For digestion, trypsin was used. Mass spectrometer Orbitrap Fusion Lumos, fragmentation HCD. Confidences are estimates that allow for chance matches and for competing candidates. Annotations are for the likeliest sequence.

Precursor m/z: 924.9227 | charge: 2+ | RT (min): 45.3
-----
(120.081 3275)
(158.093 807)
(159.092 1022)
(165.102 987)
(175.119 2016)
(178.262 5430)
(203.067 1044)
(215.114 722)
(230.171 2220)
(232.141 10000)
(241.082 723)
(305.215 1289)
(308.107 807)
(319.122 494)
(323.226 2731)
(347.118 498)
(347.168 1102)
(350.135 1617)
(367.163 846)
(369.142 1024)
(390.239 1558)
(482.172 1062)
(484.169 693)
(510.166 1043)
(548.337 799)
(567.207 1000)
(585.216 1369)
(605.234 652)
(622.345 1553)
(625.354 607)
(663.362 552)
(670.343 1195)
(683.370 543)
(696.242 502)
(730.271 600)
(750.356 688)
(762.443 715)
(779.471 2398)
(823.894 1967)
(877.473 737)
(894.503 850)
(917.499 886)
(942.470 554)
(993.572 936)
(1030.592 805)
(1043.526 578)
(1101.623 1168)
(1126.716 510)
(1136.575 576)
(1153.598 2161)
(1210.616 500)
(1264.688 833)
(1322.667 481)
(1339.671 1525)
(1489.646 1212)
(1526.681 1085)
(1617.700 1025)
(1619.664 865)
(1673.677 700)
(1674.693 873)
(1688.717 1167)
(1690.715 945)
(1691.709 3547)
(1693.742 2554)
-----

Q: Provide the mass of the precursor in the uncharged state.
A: Using (m/z − 1.00728) × 2, the mass is 1847.831 Da.

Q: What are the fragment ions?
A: y1 +R = 175.12, y2 +G = 232.14, y3 +D = 347.17, y4 +K(+304.21) = 779.47, y5 +D = 894.50, y6 +V = 993.57, y7 +C(+57.02) = 1153.60, y8 +W = 1339.67, y8 2+ = 670.34, y9 2+ +C(+57.02) = 750.36, y10 2+ +F = 823.89, b2 +SD = 203.07, b3 +F = 350.14, b4 +C(+57.02) = 510.17, b5 +W = 696.24, b10 = 1617.70, y1-NH3 = 158.09, y2-NH3 = 215.11, y4-NH3 = 762.44, y5-NH3 = 877.47, y7-NH3 = 1136.58, a4 = 482.17, internal FC(+57.02) = 308.11, internal C(+57.02)W-CO = 319.12, internal C(+57.02)W = 347.12, internal DK(+304.21) = 548.34, internal DK(+304.21)D = 663.36, imm F = 120.08, imm W = 159.09, cleaved tag = 305.22

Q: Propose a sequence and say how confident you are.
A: SDFC(+57.02)WC(+57.02)VDK(+304.21)DGR
Estimated confidence: almost certain, 99%

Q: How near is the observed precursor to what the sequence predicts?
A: +2.9 ppm, based on a calculated m/z of 924.9200.

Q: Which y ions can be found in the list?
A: y1, y2, y3, y4, y5, y6, y7, y8, y9 and y10.

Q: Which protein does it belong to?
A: Nidogen-2 (Nid2, O88322), residues 1086 to 1097; it is shared, with other genes numbering 1.